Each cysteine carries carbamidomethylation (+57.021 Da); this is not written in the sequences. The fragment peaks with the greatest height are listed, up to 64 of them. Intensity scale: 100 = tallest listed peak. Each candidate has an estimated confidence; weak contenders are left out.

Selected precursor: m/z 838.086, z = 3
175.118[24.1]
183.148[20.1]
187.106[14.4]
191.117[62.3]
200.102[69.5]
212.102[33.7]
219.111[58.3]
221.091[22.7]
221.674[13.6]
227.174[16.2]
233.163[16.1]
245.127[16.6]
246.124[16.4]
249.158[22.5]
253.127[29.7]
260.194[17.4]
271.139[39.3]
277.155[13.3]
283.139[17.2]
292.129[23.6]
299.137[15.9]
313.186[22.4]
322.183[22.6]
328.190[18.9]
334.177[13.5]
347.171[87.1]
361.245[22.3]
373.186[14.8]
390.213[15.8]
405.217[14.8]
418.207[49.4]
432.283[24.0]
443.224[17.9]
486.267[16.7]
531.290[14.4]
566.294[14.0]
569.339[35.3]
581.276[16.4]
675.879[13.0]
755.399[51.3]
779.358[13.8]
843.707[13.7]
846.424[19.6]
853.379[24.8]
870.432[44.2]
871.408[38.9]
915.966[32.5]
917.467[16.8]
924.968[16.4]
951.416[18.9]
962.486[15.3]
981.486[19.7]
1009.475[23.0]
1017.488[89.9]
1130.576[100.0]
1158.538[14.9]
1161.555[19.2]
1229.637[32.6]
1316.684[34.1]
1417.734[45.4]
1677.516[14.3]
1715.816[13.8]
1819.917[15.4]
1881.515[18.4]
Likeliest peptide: FAQALYGASWTSVLFDGEHATIK (near certain, 99%)
Mods: none
Molecular formula: C117H170N28O34
Calculated monoisotopic mass: 2511.2434 Da
Intensity explained: 59%
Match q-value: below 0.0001
Protein: Pup deamidase/depupylase (dop, A0A0K2GGI6)
Location: 444-466
Organism: Nitrospira moscoviensis
Observed mass: 2511.236 Da
Order taken from the database: F1-A2, Y6-W10, G17-E18, I22-K23
Fragment ions:
175.118[24.1] = n/a
183.148[20.1] = n/a
187.106[14.4] = internal-SV
191.117[62.3] = a2
200.102[69.5] = internal-AQ
212.102[33.7] = n/a
219.111[58.3] = b2
221.091[22.7] = internal-YG
221.674[13.6] = n/a
227.174[16.2] = n/a
233.163[16.1] = n/a
245.127[16.6] = n/a
246.124[16.4] = n/a
249.158[22.5] = internal-LY-CO
253.127[29.7] = n/a
260.194[17.4] = y2
271.139[39.3] = internal-AQA
277.155[13.3] = internal-LY
283.139[17.2] = n/a
292.129[23.6] = internal-YGA
299.137[15.9] = n/a
313.186[22.4] = internal-QAL
322.183[22.6] = n/a
328.190[18.9] = n/a
334.177[13.5] = internal-LYG
347.171[87.1] = b3
361.245[22.3] = y3
373.186[14.8] = n/a
390.213[15.8] = a4
405.217[14.8] = n/a
418.207[49.4] = b4
432.283[24.0] = y4
443.224[17.9] = n/a
486.267[16.7] = n/a
531.290[14.4] = b5
566.294[14.0] = n/a
569.339[35.3] = y5
581.276[16.4] = n/a
675.879[13.0] = n/a
755.399[51.3] = y7
779.358[13.8] = n/a
843.707[13.7] = n/a
846.424[19.6] = n/a
853.379[24.8] = n/a
870.432[44.2] = y8
871.408[38.9] = n/a
915.966[32.5] = n/a
917.467[16.8] = n/a
924.968[16.4] = n/a
951.416[18.9] = n/a
962.486[15.3] = n/a
981.486[19.7] = n/a
1009.475[23.0] = n/a
1017.488[89.9] = y9
1130.576[100.0] = y10
1158.538[14.9] = n/a
1161.555[19.2] = n/a
1229.637[32.6] = y11
1316.684[34.1] = y12
1417.734[45.4] = y13
1677.516[14.3] = n/a
1715.816[13.8] = n/a
1819.917[15.4] = n/a
1881.515[18.4] = n/a

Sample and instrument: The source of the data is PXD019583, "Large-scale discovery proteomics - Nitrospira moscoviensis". The analysed material came from Nitrospira moscoviensis. Proteins were digested with trypsin. The data come from Q Exactive.